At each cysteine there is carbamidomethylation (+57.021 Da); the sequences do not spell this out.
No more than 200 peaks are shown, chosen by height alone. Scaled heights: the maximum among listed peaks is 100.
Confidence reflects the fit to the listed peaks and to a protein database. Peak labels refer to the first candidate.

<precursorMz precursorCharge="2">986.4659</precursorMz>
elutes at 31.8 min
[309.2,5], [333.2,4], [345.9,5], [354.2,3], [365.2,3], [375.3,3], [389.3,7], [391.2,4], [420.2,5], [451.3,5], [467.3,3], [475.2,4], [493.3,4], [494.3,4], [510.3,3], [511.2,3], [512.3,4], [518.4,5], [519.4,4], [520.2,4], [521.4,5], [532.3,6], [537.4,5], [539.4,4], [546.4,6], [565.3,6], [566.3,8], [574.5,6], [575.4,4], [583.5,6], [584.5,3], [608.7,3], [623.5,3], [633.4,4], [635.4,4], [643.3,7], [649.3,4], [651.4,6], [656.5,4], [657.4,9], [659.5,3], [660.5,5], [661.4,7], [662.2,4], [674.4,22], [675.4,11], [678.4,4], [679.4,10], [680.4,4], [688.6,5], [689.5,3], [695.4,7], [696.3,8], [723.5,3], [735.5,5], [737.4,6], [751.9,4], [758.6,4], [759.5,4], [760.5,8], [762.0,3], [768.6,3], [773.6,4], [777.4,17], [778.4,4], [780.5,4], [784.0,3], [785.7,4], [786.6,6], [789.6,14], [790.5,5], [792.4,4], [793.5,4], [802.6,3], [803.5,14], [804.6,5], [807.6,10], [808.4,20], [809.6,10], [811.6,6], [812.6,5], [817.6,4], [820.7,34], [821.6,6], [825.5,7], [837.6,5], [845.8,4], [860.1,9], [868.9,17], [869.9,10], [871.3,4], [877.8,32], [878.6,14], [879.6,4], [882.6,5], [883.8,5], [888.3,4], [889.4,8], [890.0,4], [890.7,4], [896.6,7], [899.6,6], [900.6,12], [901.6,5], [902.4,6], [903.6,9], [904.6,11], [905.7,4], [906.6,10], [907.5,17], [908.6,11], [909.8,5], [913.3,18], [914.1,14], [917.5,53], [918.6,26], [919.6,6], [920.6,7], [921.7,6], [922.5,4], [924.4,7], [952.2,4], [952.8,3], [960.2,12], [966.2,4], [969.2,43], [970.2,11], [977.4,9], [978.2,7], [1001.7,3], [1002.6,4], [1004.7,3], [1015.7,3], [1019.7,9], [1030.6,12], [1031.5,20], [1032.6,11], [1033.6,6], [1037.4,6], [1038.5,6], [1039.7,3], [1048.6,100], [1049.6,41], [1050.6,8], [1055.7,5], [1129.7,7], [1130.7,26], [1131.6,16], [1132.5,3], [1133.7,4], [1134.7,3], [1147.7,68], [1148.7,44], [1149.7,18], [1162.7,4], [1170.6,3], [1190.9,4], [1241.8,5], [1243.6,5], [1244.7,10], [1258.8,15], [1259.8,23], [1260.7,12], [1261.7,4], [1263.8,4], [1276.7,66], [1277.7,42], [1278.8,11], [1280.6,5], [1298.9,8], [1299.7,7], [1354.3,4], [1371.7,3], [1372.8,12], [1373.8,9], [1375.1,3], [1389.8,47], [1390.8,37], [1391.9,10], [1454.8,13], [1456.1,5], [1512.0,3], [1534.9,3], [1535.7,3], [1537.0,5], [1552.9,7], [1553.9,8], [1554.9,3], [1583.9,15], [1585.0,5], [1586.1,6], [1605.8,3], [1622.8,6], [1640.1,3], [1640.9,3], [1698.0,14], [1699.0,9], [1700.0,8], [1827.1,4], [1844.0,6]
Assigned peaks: y3+ +NQK = 389.3, y4+ +E = 518.4, y5+ +R = 674.4, y6+ +E = 803.5, y7+ +N = 917.5, y8+ +M = 1048.6, y9+ +V = 1147.7, y10+ +E = 1276.7, y11+ +L = 1389.8, y12+ +Y = 1552.9, y13++ +S = 820.7, y14++ +N = 877.8, b3+ +FAN = 333.2, b4+ +S = 420.2, b7+ +YLE = 825.5, b9+ +VM = 1055.7, b12+ +NER = 1454.8, b13+ +E = 1583.9, b14+ +N = 1698.0, y5-H2O+ = 656.5, y5-NH3+ = 657.4, y7-NH3+ = 900.6, y8-H2O+ = 1030.6, y8-NH3+ = 1031.5, y9-H2O+ = 1129.7, y9-NH3+ = 1130.7, y11-NH3+ = 1372.8, y12-H2O+ = 1534.9, y13-NH3+ = 1622.8, b5-H2O+ = 565.3, b5-NH3+ = 566.3, b6-H2O+ = 678.4, b6-NH3+ = 679.4, b7-H2O+ = 807.6, b7-NH3+ = 808.4, b8-NH3+ = 907.5, b9-NH3+ = 1038.5, b11-H2O+ = 1280.6, precursor-H2O++ = 977.4, y5+ isotope = 675.4, b6-NH3+ isotope = 680.4, y6+ isotope = 804.6, b7-NH3+ isotope = 809.6, y7-NH3+ isotope = 901.6, b8-NH3+ isotope = 908.6, y7+ isotope = 918.6, y8-NH3+ isotope = 1032.6, b9-NH3+ isotope = 1039.7, y8+ isotope = 1049.6, y9-NH3+ isotope = 1131.6, y9+ isotope = 1148.7, y10+ isotope = 1277.7, y11-NH3+ isotope = 1373.8, y11+ isotope = 1390.8, y12-H2O+ isotope = 1535.7, y12+ isotope = 1553.9, b13+ isotope = 1585.0, b14+ isotope = 1699.0
Likeliest peptide: FANSYLEVMNERENQK
Posterior probability: 99%
Mods: none
Formula: C84H130N24O29S
Calculated mass: 1970.9156 Da
Matched intensity: 54%
Backbone bonds with an ion: 13 of 15
Protein match: Uncharacterized protein YjlC (yjlC, O34633)
Protein's organism: Bacillus subtilis
Residues whose order the peaks leave open: F1-A2, Q15-K16

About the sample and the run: In terms of species, the sample is from Bacillus subtilis subsp. subtilis str. 168. Enzymatic digestion was performed using trypsin. Fragmentation was done with CID. Low-resolution MS/MS; allow 0.5 m/z on fragment masses.